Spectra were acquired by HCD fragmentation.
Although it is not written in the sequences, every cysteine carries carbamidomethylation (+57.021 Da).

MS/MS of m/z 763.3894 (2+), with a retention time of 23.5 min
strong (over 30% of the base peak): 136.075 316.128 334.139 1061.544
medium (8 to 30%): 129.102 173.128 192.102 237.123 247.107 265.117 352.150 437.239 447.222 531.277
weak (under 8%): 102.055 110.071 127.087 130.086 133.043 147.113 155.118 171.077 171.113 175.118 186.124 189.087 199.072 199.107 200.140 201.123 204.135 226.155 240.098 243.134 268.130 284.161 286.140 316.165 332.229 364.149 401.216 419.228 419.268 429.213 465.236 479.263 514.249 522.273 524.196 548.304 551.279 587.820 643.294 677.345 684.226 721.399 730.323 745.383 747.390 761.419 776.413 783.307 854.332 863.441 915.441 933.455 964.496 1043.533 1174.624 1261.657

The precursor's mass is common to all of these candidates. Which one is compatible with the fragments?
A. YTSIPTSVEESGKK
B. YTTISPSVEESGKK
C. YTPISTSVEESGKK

YTSIPTSVEESGKK, option A. Compare the matched b and y ions: 15 for A, 9 for B and 10 for C.

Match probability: 0.98
Assignments:
102.055 imm E
129.102 y1-H2O
130.086 y1-NH3
136.075 imm Y
147.113 y1
171.077 TS-H2O internal
171.113 PT-CO internal
173.128 SI-CO internal
186.124 GK internal
189.087 TS internal
199.107 PT internal
201.123 SI internal
237.123 a2
247.107 b2-H2O
265.117 b2
268.130 PTS-H2O internal
286.140 PTS internal
332.229 y3
334.139 b3-H2O
352.150 b3
437.239 a4
447.222 b4-H2O
465.236 b4
514.249 PTSVE internal
522.273 y10-H2O++
531.277 y10++
548.304 y5
587.820 y11++
643.294 PTSVEE internal
677.345 y6
776.413 y7
863.441 y8
964.496 y9
1043.533 y10-H2O
1061.544 y10
1174.624 y11
1261.657 y12